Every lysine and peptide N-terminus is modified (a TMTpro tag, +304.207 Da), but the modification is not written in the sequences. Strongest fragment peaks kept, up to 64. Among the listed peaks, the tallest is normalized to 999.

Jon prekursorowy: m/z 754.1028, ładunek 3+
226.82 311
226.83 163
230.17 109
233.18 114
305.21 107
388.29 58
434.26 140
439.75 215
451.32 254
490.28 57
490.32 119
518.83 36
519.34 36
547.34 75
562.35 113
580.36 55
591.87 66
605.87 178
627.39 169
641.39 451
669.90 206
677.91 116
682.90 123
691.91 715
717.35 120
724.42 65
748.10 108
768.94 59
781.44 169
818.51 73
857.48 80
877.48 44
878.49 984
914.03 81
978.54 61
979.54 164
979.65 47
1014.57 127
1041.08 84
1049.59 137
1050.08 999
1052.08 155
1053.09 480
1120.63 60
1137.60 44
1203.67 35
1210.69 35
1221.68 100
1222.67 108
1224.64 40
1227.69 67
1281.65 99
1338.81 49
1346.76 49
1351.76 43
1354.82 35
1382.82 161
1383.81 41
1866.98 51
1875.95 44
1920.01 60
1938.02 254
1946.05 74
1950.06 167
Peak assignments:
305.21	intact tag
434.26	b1
439.75	y6 2+
451.32	y1
490.28	y7 2+
490.32	b3 2+
518.83	b4 2+
519.34	a2
547.34	b2
562.35	b5 2+
580.36	y2
605.87	b6 2+
641.39	b7 2+
682.90	b8-H2O 2+
691.91	b8 2+
724.42	y4
748.10	precursor-H2O 3+
768.94	b10 2+
781.44	y5
857.48	y12 2+
878.49	y6
914.03	y13 2+
979.54	y7
979.65	b3
1137.60	y9
1224.64	y10
1281.65	y11
Likeliest peptide: EIKGSSATPGGSEK
Confidence: 99%
Competing matches: none
Modified residues: only the fixed ones; Theoretical neutral mass: 2259.2892 Da; Precursor mass error: -1.2 ppm; Matched intensity: 48%; Bond coverage: 12 of 13; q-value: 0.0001; From protein: Hit locus orf4 (Bd0108, Q6MRH6); Protein positions: 82-95; Organism: Bdellovibrio bacteriovorus

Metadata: Source organism: Bdellovibrio bacteriovorus HD100. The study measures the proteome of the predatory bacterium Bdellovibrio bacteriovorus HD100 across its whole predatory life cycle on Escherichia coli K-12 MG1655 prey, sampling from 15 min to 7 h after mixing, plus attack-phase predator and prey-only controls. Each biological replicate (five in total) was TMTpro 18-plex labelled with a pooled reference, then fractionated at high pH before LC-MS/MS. Recorded for this sample: strain: HD100 and K-12 MG1655; material: cell pellet; genotype: wild type; medium: Ca/HEPES buffer. The digest was prepared with trypsin. Instrument | Orbitrap Fusion Lumos.